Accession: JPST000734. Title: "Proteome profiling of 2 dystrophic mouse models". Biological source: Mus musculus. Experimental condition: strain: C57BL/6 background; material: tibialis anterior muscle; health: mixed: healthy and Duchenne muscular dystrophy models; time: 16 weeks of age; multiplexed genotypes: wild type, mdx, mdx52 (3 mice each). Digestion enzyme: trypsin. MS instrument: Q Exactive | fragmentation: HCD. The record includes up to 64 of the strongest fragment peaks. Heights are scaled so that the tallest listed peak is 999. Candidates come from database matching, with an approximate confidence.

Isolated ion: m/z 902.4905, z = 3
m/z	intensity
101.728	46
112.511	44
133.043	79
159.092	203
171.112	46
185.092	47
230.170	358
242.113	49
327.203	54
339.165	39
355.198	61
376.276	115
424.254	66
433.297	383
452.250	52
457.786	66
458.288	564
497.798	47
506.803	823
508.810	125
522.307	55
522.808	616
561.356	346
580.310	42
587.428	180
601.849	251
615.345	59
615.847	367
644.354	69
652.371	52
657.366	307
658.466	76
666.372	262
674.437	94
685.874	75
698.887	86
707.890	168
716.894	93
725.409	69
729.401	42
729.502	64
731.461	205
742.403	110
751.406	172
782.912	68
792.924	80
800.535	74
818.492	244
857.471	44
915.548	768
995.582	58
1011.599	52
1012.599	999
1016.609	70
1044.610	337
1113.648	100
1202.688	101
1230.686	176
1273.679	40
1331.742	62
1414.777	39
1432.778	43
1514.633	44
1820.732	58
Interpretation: [TMT6plex]-K[TMT6plex]AAADEWTTC[Carbamidomethyl]TPPSGLQGK[TMT6plex]
Certainty: confident
Modified residues: a TMT 6/10/11-plex tag on the N-terminus, a TMT 6/10/11-plex tag on K1, carbamidomethylation on C10 and a TMT 6/10/11-plex tag on K19 | Elemental formula: C110[13C]12H196N27[15N]3O36S | Calculated mass: 2704.4463 Da | Intensity explained: 75% | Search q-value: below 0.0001 | Source protein: Titin (Ttn, A2ASS6) | Position in protein: 26832-26850 | Taxon: Mus musculus | Order taken from the database: none
Assigned peaks: 133.043 (C(cam) immonium); 159.092 (W immonium); 171.112 (int GL); 185.092 (int PS); 230.170 (tag ion); 242.113 (int PSG); 339.165 (int PPSG); 355.198 (int PSGL); 376.276 (y1); 433.297 (y2); 452.250 (int PPSGL); 458.288 (b5(2+)); 497.798 (y8-H2O(2+)); 506.803 (y8(2+)); 522.808 (b6(2+)); 561.356 (y3); 580.310 (int PPSGLQ); 587.428 (b1); 615.847 (b7(2+)); 657.366 (b8-H2O(2+)); 658.466 (b2); 666.372 (b8(2+)); 674.437 (y4); 707.890 (b9-H2O(2+)); 716.894 (b9(2+)); 729.502 (b3); 731.461 (y5); 800.535 (b4); 818.492 (y6); 1012.599 (y8); 1016.609 (a6); 1044.610 (b6); 1113.648 (y9); 1202.688 (a7); 1230.686 (b7); 1273.679 (y10); 1331.742 (b8); 1414.777 (b9-H2O); 1432.778 (b9)